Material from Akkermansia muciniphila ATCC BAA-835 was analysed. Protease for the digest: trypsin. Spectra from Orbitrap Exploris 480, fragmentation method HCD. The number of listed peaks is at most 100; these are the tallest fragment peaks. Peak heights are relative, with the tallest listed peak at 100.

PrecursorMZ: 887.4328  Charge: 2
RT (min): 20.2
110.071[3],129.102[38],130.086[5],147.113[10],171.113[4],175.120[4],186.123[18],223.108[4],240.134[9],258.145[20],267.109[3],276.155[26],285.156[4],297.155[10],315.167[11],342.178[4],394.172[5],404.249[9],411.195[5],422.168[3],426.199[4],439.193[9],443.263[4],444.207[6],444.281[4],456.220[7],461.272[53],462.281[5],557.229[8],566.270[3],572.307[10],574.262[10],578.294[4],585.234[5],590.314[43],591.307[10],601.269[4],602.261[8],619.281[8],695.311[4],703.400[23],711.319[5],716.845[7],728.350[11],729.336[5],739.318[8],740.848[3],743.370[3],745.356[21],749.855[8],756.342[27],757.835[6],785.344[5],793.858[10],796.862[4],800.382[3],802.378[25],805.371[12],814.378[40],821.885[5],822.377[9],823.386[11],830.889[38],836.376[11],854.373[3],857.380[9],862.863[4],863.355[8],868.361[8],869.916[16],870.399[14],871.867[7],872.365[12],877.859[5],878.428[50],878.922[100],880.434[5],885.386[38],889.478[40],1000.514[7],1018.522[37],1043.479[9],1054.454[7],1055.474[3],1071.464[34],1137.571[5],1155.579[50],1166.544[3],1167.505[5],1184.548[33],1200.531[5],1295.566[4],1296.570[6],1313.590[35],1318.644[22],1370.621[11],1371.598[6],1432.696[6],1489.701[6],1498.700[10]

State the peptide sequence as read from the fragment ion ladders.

Converting the precursor at m/z 887.4328 (2+) to neutral mass gives 1772.851 Da.

y ions in order from the C-terminus, measured from water plus a proton (19.018):
y1 147.113: +128.095 = K
y2 276.155: +129.042 = E
y3 404.249: +128.094 = K
y4 461.272: +57.023 = G
y5 590.314: +129.042 = E
y6 703.400: +113.086 = L/I
y7 889.478: +186.078 = W
y8 1018.522: +129.044 = E
y9 1155.579: +137.057 = H
y10 1318.644: +163.065 = Y
y11 1432.696: +114.052 = N
y12 1489.701: +57.005 = G
End of the y ladder to MH+: 284.16 = a gap that may be Q + R (this step gives no order)

The b ions, taken from the N-terminus, build up from a proton (1.007):
b2 171.113: +170.106 = a gap that may be A + V, or G + L/I (this step gives no order)
b3 285.156: +114.043 = N
b4 342.178: +57.022 = G
b5 456.220: +114.042 = N
b6 619.281: +163.061 = Y
b7 756.342: +137.061 = H
b8 885.386: +129.044 = E
b9 1071.464: +186.078 = W
b10 1184.548: +113.084 = L/I
b11 1313.590: +129.042 = E
b12 1370.621: +57.031 = G
b13 1498.700: +128.079 = K
MH+ - H2O - last b ion: 257.15 = a gap that may be E + K, or R + T (this step gives no order)

Together the steps give [gap 170.106]NGNYHEWLEGKEK, with each open stretch written as its mass. Leu and Ile weigh the same, so both are written L.

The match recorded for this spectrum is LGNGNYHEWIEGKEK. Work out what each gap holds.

170.106: LG, 170.106 by calculation
Whole peptide: calculated 1772.848 Da, measured 1772.851.

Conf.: 99%
Identified fragments: y1 147.113, y2 276.155, y3 404.249, y4 461.272, y5 590.314, y6 703.400, y7 889.478, y8 1018.522, y9 1155.579, y9++ 578.294, y10 1318.644, y11 1432.696, y11++ 716.845, y12 1489.701, y12++ 745.356, y13++ 802.378, y14++ 830.889, b2 171.113, b3 285.156, b4 342.178, b5 456.220, b6 619.281, b7 756.342, b8 885.386, b9 1071.464, b10 1184.548, b11 1313.590, b12 1370.621, b13 1498.700, b13++ 749.855, b14++ 814.378, y1-H2O 129.102, y1-NH3 130.086, y2-H2O 258.145, y4-H2O 443.263, y5-H2O 572.307, y8-H2O 1000.514, y9-H2O 1137.571, y13-NH3++ 793.858, y14-H2O++ 821.885, y14-NH3++ 822.377, b5-NH3 439.193, b6-H2O 601.269, b6-NH3 602.261, b7-NH3 739.318, b8-NH3 868.361, b10-H2O 1166.544, b11-NH3 1296.570, b13-H2O++ 740.848, b14-H2O++ 805.371, a7 728.350, parent-H2O++ 878.428, parent-NH3++ 878.922, int. GK 186.123, int. HE 267.109, int. EGK-H2O 297.155, int. EGK 315.167, int. EGKE 444.207, int. HEWI 566.270, immonium H 110.071